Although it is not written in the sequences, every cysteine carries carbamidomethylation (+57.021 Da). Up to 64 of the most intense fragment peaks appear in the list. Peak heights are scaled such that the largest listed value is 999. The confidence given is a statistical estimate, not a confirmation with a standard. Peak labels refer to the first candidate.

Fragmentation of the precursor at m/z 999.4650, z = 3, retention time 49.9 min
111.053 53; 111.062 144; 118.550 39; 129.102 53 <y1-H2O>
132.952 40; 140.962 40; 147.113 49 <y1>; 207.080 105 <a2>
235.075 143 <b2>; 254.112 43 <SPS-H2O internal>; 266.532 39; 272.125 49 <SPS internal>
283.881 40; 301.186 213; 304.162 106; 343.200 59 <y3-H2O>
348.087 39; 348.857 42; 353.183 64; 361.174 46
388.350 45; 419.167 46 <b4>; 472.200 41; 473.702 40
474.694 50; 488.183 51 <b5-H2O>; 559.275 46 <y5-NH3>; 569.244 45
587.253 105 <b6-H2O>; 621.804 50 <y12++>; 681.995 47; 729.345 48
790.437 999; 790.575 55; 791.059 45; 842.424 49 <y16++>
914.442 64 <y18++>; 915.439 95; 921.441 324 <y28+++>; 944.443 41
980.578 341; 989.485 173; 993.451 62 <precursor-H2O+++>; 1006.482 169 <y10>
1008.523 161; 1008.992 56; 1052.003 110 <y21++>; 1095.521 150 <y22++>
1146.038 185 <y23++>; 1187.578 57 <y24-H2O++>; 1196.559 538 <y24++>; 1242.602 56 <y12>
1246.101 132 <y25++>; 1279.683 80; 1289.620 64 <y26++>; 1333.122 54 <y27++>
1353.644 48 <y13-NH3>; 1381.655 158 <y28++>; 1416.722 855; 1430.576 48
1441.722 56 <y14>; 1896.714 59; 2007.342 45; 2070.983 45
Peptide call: M(ox)SPSSVTTSSSTGSLEAQHVSANSAQSVDK
Probability correct: 90%
PTMs: oxidation on M1; Elemental formula: C119H198N36O52S; Precursor mass error: +1.8 ppm; Matched intensity: 42%; Bond coverage: 14 of 29; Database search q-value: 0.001; Order not fixed by the main ion series: M1-S2, S10-T12, G13-S14, L15-E16, A17-Q18, H19-V20, S21-D29

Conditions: Derived from Marchantia polymorpha. Protease for the digest: trypsin. Instrument used: Q Exactive Plus. Fragmentation used: HCD.